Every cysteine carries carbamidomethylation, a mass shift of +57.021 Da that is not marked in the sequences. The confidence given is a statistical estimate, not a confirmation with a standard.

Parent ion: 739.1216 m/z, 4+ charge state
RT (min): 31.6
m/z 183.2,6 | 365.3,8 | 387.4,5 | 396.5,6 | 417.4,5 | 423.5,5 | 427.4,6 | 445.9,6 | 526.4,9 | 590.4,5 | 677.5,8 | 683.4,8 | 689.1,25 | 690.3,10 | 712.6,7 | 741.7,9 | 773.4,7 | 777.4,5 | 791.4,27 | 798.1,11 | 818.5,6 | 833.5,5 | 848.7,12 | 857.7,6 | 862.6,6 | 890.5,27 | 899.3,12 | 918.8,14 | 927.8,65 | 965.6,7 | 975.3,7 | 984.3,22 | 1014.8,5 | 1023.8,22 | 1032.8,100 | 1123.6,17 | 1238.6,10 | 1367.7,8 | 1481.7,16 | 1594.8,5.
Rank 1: GGHIPGASNVPIGTTLNEDGTFKSADELR
Assignment confidence: 0.99
Also possible: -
Calculated mass: 2952.4577 Da | Error: -0.1 ppm | Explained intensity: 89% | Residues the ladder does not order: G1-I4, P5-A7, G20-T21, K23-D26, E27-R29
Fragment matches:
y19^2: 1032.8
y17^2: 927.8
b9: 791.4
b10: 890.5
y19^3: 689.1
y18^2: 984.3
y19-H2O^2: 1023.8
y10: 1123.6
y13: 1481.7
y17-H2O^2: 918.8
y15^2: 848.7
y16^2: 899.3
y14^2: 798.1
y11: 1238.6
y14-H2O^3: 526.4
y13^2: 741.7
b4: 365.3
b8: 677.5
y12: 1367.7
b9-H2O: 773.4
y8: 965.6
y18-H2O^2: 975.3
b4^2: 183.2
a10: 862.6
b10^2: 445.9
b9^2: 396.5
y7: 818.5
b7: 590.4
y3: 417.4
y14: 1594.8

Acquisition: Proteins were cut into peptides with trypsin. Measurements were performed with Orbitrap Fusion Lumos as the instrument. Fragments were measured at unit resolution, so match them within 0.5 m/z.